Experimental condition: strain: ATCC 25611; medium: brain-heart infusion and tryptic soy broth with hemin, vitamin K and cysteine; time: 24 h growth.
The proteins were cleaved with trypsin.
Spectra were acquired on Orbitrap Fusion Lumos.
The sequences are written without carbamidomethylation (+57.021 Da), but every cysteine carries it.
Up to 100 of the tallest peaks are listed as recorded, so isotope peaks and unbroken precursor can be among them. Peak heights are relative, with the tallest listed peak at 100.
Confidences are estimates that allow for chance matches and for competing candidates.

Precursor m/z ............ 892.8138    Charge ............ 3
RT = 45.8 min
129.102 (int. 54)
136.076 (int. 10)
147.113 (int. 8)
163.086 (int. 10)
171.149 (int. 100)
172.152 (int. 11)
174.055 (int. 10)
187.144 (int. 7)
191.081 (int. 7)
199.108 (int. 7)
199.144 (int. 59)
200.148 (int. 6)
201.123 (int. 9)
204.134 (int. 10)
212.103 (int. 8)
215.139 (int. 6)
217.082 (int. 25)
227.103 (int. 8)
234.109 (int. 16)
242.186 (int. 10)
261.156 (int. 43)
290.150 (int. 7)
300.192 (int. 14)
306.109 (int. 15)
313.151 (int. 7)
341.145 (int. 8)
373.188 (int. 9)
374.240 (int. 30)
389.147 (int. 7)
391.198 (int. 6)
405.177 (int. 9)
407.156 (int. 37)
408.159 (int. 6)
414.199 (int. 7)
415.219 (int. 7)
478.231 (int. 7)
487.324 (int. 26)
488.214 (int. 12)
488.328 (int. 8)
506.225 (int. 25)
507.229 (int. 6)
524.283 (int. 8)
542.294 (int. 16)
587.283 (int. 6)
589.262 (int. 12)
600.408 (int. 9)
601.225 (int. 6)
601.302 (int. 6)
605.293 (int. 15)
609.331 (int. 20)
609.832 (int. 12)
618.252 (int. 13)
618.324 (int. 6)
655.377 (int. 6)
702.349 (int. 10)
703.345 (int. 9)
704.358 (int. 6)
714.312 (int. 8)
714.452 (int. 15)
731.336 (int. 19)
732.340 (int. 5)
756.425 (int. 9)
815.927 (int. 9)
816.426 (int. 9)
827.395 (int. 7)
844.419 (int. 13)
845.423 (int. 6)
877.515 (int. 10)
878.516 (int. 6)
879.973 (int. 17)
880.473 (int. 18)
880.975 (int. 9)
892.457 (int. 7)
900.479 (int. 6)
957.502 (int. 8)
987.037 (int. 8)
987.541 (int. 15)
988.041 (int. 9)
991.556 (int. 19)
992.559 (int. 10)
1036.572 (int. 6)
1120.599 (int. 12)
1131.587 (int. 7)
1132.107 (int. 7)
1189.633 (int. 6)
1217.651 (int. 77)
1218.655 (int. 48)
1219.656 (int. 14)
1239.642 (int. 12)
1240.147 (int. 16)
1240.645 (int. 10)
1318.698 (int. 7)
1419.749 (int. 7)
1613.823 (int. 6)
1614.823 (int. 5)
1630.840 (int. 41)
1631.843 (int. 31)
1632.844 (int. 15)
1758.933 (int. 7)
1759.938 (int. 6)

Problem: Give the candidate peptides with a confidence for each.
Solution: VVTDW[+3.9949]VTIKPNTTPENYNILIGGK - strong, 90%

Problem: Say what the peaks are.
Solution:
171.149: a2
1217.651: y11
199.144: b2
129.102: y1-H2O
1218.655: y11 isotope
261.156: y3
1630.840: y15
407.156: internal TDW[+3.9949]
1631.843: y15 isotope
374.240: y4
487.324: y5
506.225: internal VTDW[+3.9949]
217.082: internal TD
609.331: y11++
731.336: internal PENYNI
991.556: y9
880.473: y16++ isotope
879.973: y16++
1240.147: y22++ isotope
987.541: y18++ isotope
714.452: y7
306.109: internal DW[+3.9949]
605.293: b5
1632.844: y15 2nd isotope
300.192: b3
1219.656: y11 2nd isotope
618.252: internal PENYN
1239.642: y22++
1120.599: y10
609.832: y11++ isotope
172.152: a2 isotope
992.559: y9 isotope
242.186: internal IK
136.076: imm(Y)
204.134: y2
877.515: y8
1240.645: y22++ 2nd isotope
201.123: internal VT
880.975: y16++ 2nd isotope
816.426: y15++ isotope
988.041: y18++ 2nd isotope
815.927: y15++
405.177: internal DW[+3.9949]V
600.408: y6
373.188: internal W[+3.9949]VT-H2O
147.113: y1
212.103: internal PN
227.103: internal PE
341.145: internal PEN
987.037: y18++
488.328: y5 isotope
415.219: b4
389.147: internal TDW[+3.9949]-H2O
313.151: internal PNT
290.150: internal W[+3.9949]V
1318.698: y12
1758.933: y16
187.144: internal TI-CO
414.199: internal PNTT
1419.749: y13
199.108: internal TP
1036.572: y19++
1613.823: y15-NH3
391.198: internal W[+3.9949]VT
704.358: b6
1759.938: y16 isotope
507.229: internal VTDW[+3.9949] isotope
587.283: b5-H2O
215.139: internal TI
878.516: y8 isotope
200.148: b2 isotope
408.159: internal TDW[+3.9949] isotope
1614.823: y15-NH3 isotope
732.340: internal PENYNI isotope